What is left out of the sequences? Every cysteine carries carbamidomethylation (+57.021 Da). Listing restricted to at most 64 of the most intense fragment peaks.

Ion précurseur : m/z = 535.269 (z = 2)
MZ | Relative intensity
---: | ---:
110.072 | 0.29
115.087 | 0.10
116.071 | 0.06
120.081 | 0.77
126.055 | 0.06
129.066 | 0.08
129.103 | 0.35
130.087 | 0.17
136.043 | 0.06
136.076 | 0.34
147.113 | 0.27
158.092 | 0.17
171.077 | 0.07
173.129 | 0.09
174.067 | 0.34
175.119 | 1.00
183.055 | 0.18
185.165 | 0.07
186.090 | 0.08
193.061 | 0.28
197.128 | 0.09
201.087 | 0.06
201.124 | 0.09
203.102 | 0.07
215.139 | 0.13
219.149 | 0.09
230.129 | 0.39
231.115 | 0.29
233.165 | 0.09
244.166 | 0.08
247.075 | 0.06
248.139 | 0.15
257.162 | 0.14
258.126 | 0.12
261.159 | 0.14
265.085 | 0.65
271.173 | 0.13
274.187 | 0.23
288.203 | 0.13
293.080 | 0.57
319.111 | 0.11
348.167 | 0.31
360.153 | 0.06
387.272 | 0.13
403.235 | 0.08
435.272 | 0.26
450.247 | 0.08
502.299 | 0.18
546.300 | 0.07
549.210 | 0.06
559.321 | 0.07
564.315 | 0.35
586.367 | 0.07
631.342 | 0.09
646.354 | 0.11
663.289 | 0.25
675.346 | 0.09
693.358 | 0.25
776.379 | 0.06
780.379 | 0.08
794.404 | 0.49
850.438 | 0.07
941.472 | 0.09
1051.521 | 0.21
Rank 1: QFTEEFIR (prob. 99%)
Modified residues: none; Cleavages seen: 7 of 7; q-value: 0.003; Neutral mass: 1068.523 Da; Termini: one end was not made by the enzyme; Order not fixed by the main ion series: none
Explained peaks: F immonium at 120.081, y1-NH3 at 158.092, y1 at 175.119, a2 at 248.139, b2-H2O at 258.126, y2-NH3 at 271.173, y2 at 288.203, b3-NH3 at 360.153, y3 at 435.272, y4-H2O at 546.300, y4 at 564.315, y5-H2O at 675.346, y5 at 693.358, y6 at 794.404, y7 at 941.472

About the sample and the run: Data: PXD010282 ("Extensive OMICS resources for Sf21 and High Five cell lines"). Species in the dataset: Spodoptera frugiperda and Trichoplusia ni. Experimental condition: strain: Sf21; material: cells; extract: tryptic peptides, high pH reversed-phase prefractionated; method: MaxQuant Andromeda peak list, HCD FTMS. Protease for the digest: trypsin. Fragment peaks have been charge-reduced to 1+ wherever their charge could be determined.